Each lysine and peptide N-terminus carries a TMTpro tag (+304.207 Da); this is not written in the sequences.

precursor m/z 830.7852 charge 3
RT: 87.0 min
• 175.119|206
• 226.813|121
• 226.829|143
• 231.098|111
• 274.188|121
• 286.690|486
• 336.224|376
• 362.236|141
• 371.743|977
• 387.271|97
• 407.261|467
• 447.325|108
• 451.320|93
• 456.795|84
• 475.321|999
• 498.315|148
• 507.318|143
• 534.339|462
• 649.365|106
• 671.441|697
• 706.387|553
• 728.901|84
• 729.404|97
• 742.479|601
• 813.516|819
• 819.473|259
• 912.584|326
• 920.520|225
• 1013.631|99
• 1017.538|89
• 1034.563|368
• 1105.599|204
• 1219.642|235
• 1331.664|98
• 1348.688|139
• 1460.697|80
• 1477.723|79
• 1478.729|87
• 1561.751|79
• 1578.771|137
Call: GIPVAAVTEENANTIGDFIVR
Probability correct: 0.50
Competing matches: GIPVAAVTEENANTIGDFLVR (confidence 0.50)
Annotation for the first candidate: 475.321 [b2] | 813.516 [b6] | 671.441 [b4] | 742.479 [b5] | 706.387 [y6] | 534.339 [y4] | 1034.563 [y9] | 912.584 [b7] | 819.473 [y7] | 1219.642 [y11] | 920.520 [y8] | 175.119 [y1] | 1105.599 [y10] | 362.236 [b1] | 1348.688 [y12] | 1578.771 [y14] | 274.188 [y2] | 231.098 [internal-TE] | 447.325 [a2] | 649.365 [y5] | 1013.631 [b8] | 1331.664 [y12-NH3] | 387.271 [y3] | 1017.538 [y9-NH3] | 1478.729 [y13+i] | 1460.697 [y13-NH3] | 1477.723 [y13] | 1561.751 [y14-NH3]

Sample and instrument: Derived from Bdellovibrio bacteriovorus HD100. The sample: strain: HD100 and K-12 MG1655; material: cell pellet; genotype: wild type; medium: Ca/HEPES buffer. Protein digestion was performed with trypsin. The measurements were made on Orbitrap Fusion Lumos.